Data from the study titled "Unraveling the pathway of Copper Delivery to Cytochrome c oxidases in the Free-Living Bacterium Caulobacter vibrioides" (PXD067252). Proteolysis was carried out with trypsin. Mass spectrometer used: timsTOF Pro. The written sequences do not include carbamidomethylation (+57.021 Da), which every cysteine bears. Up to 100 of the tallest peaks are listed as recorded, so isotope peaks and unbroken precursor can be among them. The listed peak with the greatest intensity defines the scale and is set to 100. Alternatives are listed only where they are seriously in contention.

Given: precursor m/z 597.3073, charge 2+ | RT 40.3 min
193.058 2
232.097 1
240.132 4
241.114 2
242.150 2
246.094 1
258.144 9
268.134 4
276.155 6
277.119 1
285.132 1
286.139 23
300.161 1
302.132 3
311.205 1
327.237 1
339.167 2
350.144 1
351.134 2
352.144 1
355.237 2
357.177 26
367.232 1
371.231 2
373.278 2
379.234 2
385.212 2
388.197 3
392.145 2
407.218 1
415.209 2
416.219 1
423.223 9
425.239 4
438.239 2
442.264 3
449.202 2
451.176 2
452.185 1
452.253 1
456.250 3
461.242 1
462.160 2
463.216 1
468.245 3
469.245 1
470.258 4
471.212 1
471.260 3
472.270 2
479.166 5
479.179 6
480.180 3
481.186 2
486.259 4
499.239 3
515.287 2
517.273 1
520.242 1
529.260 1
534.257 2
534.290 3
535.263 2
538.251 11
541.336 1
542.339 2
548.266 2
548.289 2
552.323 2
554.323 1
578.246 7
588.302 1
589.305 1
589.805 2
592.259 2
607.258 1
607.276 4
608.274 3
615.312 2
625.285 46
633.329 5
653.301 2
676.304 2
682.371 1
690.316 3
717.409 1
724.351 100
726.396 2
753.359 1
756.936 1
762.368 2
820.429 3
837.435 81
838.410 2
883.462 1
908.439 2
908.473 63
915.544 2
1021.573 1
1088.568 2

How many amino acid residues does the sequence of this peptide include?
Residues: 11.

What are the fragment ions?
724.351 -> y6 | 837.435 -> y7 | 908.473 -> y8 | 625.285 -> y5 | 357.177 -> b4 | 286.139 -> b3 | 538.251 -> y4 | 423.223 -> y3 | 258.144 -> a3 | 479.179 -> internal-SDFE | 276.155 -> y2 | 470.258 -> b5 | 607.276 -> y5-H2O | 442.264 -> a5 | 302.132 -> internal-VSD | 480.180 -> internal-SDFE M+1 | 608.274 -> y5-H2O M+1 | 471.260 -> b5 M+1 | 392.145 -> internal-DFE | 339.167 -> b4-H2O | 371.231 -> internal-AIVS | 449.202 -> internal-VSDF | 481.186 -> internal-SDFE M+2 | 242.150 -> internal-GLA | 277.119 -> internal-FE | 520.242 -> y4-H2O | 588.302 -> prec-H2O++ | 452.253 -> b5-H2O

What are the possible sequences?
DGLAIVSDFEK
Chance of being right: 99%

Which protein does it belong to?
Alpha/beta hydrolase family protein (CCNA_03409, A0A0H3CD12), residues 107 to 117.

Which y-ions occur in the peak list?
y2, y3, y4, y5, y6, y7 and y8.

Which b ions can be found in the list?
b3, b4 and b5.